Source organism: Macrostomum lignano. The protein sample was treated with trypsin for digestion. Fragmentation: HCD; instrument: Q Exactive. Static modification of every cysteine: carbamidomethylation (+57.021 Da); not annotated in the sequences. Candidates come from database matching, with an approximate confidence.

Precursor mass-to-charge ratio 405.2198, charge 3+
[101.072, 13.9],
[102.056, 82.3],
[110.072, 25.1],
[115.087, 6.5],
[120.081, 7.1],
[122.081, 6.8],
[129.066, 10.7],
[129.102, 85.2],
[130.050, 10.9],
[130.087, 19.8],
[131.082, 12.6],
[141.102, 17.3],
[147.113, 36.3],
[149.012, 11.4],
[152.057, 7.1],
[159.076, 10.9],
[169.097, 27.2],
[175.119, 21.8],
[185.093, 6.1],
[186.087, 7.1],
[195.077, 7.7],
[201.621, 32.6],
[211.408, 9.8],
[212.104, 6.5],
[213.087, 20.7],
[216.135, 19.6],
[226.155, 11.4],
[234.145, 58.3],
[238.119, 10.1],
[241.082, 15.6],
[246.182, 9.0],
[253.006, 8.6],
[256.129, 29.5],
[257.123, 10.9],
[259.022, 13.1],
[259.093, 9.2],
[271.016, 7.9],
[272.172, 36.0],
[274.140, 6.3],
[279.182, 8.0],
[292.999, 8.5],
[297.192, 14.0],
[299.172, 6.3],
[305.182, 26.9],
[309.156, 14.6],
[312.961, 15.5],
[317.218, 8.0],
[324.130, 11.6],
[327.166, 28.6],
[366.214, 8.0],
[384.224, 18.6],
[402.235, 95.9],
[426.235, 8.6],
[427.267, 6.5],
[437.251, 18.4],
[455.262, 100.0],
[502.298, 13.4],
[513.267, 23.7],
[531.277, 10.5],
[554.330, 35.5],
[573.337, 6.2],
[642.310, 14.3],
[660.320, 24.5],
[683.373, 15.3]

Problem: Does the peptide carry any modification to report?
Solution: No, there is none to report.

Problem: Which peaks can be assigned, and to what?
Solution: immonium E = 102.056; y1-H2O+ = 129.102; y1-NH3+ = 130.087; internal AS-CO = 131.082; internal PA-CO = 141.102; y1+ = 147.113; internal AS = 159.076; internal PA = 169.097; y4++ = 201.621; y2-H2O+ = 216.135; b2+ = 226.155; y2+ = 234.145; internal PAS-H2O = 238.119; internal EE-H2O = 241.082; internal PAS = 256.129; internal EE = 259.093; b3-H2O+ = 279.182; b3+ = 297.192; y3+ = 305.182; internal PASA = 327.166; b4-H2O+ = 366.214; b4+ = 384.224; y4+ = 402.235; internal PASAV = 426.235; a5+ = 427.267; b5-H2O+ = 437.251; b5+ = 455.262; y5-H2O+ = 513.267; y5+ = 531.277; b6+ = 554.330; y6-H2O+ = 642.310; y6+ = 660.320; b7+ = 683.373

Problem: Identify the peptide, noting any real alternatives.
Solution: KPASAVEEPASK
Certainty: 99%

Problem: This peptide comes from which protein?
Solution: Ig-like domain-containing protein (BOX15_Mlig034205g7, A0A267DVG5), residues 693 to 704.

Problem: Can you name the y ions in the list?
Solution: y1, y2, y3, y4, y5 and y6.

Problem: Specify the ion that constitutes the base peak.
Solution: m/z 455.262 is labelled b5+, which refers to the first 5 residues (KPASA), charge 1+.